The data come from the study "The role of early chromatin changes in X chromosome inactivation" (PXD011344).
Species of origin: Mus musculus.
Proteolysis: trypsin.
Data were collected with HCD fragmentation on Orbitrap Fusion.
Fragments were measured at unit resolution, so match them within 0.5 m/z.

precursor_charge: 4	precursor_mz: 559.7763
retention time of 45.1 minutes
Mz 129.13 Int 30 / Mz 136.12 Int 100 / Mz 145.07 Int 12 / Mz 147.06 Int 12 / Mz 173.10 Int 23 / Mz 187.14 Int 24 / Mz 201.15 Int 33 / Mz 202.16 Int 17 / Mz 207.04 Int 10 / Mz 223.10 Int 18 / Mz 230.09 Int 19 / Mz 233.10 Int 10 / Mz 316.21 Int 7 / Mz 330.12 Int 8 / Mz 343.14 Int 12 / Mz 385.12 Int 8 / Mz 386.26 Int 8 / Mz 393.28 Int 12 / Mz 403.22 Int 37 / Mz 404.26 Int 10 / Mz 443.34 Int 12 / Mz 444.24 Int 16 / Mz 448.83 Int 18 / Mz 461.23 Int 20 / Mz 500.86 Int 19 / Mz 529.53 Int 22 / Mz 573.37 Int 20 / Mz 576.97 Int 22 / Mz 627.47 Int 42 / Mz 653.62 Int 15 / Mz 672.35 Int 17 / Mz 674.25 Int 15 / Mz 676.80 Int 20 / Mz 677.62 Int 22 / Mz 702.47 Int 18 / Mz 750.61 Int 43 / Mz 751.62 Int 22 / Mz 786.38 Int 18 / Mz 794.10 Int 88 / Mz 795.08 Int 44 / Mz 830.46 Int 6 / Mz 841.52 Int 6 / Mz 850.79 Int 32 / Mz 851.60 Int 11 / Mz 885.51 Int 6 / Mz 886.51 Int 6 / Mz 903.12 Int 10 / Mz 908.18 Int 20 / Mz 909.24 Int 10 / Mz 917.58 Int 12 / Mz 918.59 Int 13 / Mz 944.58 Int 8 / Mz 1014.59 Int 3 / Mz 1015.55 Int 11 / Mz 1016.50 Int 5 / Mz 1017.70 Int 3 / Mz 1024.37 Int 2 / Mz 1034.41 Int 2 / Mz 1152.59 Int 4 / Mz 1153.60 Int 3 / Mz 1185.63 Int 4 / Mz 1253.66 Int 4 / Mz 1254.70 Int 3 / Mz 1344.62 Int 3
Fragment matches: 403.22 -> y3+ +PMR, 573.37 -> y5+ +GI, 702.47 -> y6+ +E, 830.46 -> y7+ +K, 944.58 -> y8+ +N, 1015.55 -> y9+ +A, 1152.59 -> y10+ +H, 576.97 -> y10++, 1253.66 -> y11+ +T, 627.47 -> y11++, 676.80 -> y12++ +V, 750.61 -> y13++ +F, 500.86 -> y13+++, 794.10 -> y14++ +S, 850.79 -> y15++ +L, 908.18 -> y16++ +D, 145.07 -> b2+ +GS, 917.58 -> b17++, 841.52 -> y15-H2O++, 136.12 -> imm. Y, 404.26 -> y3+ 13C, 1016.50 -> y9+ 13C, 1153.60 -> y10+ 13C, 1254.70 -> y11+ 13C
Call: GSYNDLSFVTHANKEGIPMR (99%)
Modified residues: none | Precursor mass error: +0.8 ppm | Backbone bonds with an ion: 14 of 19 | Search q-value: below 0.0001 | Protein: Phosphatidylserine decarboxylase proenzyme, mitochondrial (Pisd, Q8BSF4) | Position in protein: 344-363 | Protein's organism: Mus musculus | Measured neutral mass: 2235.076 Da